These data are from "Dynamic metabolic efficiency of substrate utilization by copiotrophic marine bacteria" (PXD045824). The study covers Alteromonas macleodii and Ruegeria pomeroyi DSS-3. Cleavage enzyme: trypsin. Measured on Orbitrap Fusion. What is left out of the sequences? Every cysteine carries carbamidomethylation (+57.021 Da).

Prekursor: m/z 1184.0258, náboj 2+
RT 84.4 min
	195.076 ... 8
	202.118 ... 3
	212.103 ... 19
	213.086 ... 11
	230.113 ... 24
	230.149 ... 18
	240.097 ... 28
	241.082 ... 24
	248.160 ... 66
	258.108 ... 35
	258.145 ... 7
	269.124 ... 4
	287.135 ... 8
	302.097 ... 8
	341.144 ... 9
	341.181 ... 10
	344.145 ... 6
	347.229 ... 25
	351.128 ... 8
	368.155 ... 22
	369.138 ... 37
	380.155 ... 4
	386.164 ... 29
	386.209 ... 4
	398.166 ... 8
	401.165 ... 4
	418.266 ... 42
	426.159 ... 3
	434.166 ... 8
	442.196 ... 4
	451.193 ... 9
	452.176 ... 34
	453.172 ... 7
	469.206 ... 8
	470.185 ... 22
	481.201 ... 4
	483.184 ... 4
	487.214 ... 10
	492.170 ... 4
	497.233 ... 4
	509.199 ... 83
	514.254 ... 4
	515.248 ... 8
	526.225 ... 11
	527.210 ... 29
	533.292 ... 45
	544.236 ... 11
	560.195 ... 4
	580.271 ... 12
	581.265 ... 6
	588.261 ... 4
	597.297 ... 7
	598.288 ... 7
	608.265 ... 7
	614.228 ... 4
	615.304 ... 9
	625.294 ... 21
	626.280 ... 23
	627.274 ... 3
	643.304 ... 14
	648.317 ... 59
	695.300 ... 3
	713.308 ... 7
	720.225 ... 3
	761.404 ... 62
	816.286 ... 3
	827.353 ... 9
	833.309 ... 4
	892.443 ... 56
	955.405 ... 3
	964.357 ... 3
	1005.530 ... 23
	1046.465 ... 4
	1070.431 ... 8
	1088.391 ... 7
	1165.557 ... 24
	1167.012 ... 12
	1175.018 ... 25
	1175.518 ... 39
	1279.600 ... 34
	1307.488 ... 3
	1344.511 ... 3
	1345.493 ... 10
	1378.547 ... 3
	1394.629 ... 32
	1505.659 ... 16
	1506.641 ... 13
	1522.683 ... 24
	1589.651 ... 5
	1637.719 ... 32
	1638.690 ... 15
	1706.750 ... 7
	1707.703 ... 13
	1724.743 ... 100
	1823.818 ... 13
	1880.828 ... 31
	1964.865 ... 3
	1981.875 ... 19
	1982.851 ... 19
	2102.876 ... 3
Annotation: 248.160 [y2]; 347.229 [y3]; 418.266 [y4]; 533.292 [y5]; 648.317 [y6]; 761.404 [y7]; 892.443 [y8]; 1005.530 [y9]; 1165.557 [y10]; 1279.600 [y11]; 1394.629 [y12]; 1522.683 [y13]; 1637.719 [y14]; 1724.743 [y15]; 1823.818 [y16]; 1880.828 [y17]; 1981.875 [y18]; 258.108 [b2]; 386.164 [b3]; 487.214 [b4]; 544.236 [b5]; 643.304 [b6]; 230.149 [y2-H2O]; 1505.659 [y13-NH3]; 1707.703 [y15-NH3]; 1964.865 [y18-NH3]; 1046.465 [y19-H2O^2+]; 240.097 [b2-H2O]; 241.082 [b2-NH3]; 368.155 [b3-H2O]; 369.138 [b3-NH3]; 469.206 [b4-H2O]; 470.185 [b4-NH3]; 526.225 [b5-H2O]; 527.210 [b5-NH3]; 625.294 [b6-H2O]; 626.280 [b6-NH3]; 713.308 [b7-NH3]; 827.353 [b8-H2O]; 955.405 [b9-H2O]; 1070.431 [b10-H2O]; 1344.511 [b12-H2O]; 1345.493 [b12-NH3]; 2102.876 [b19-NH3]; 230.113 [a2]; 1175.018 [precursor-H2O^2+]; 1175.518 [precursor-NH3^2+]; 258.145 [int TGV]; 269.124 [int QTG-H2O]; 287.135 [int QTG]; 302.097 [int DDA]; 344.145 [int LDD]; 401.165 [int DDAV]
Sequences that fit: {"QEQTGVSDQDNCLMLDDAVTK": "firm"}
Mass error: +0.2 ppm
Intensity explained: 74%
Backbone bonds with an ion: 18 of 20
From protein: Nucleotidyltransferase/CBS/cyclic nucleotide-binding domain protein (SPO1809, Q5LSF9)
Residues: 346-366
Order not shown by the fragments: Q1-E2, T20-K21